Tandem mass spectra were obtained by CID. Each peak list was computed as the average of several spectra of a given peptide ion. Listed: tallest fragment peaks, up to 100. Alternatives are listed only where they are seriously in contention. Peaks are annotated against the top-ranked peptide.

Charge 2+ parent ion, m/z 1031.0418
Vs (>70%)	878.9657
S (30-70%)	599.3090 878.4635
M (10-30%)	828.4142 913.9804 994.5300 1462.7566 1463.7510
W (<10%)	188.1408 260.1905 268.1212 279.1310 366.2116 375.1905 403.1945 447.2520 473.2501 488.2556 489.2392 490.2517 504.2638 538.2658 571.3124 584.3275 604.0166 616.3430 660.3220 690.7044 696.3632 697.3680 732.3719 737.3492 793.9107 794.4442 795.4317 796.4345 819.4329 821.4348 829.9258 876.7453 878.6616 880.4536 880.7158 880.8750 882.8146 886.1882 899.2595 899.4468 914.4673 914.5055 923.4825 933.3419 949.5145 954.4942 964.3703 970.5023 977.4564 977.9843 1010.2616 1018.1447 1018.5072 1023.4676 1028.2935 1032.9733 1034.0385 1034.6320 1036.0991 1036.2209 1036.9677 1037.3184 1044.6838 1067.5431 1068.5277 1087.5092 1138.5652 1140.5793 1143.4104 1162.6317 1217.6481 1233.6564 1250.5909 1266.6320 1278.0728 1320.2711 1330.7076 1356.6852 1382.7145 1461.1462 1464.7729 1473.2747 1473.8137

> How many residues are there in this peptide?
21 residues in total.

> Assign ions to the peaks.
y6	660.3220
y8 +PA	828.4142
y9 +A	899.4468
y10 +A	970.5023
y11 +P	1067.5431
y12 +A	1138.5652
y13 +Q	1266.6320
y15 +PV	1462.7566
y17++ +PV	829.9258
y18++ +P	878.4635
y19++ +A	913.9804
y20++ +A	949.5145
b4	403.1945
b6 +PV	599.3090
b7 +P	696.3632
b8 +V	795.4317
b9 +Q	923.4825
b10 +A	994.5300
b12 +PA	1162.6317
b13 +A	1233.6564
b14 +P	1330.7076
y17-NH3++	821.4348
a6	571.3124
y18++ M+1	878.9657
y19++ M+1	914.4673

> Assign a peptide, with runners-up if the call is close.
1. YAAPPVPVQAPAAPAAADEVR, very strong, 99%

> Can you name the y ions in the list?
y6, y8, y9, y10, y11, y12, y13, y15, y17, y18, y19 and y20.

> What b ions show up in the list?
b4, b6, b7, b8, b9, b10, b12, b13 and b14.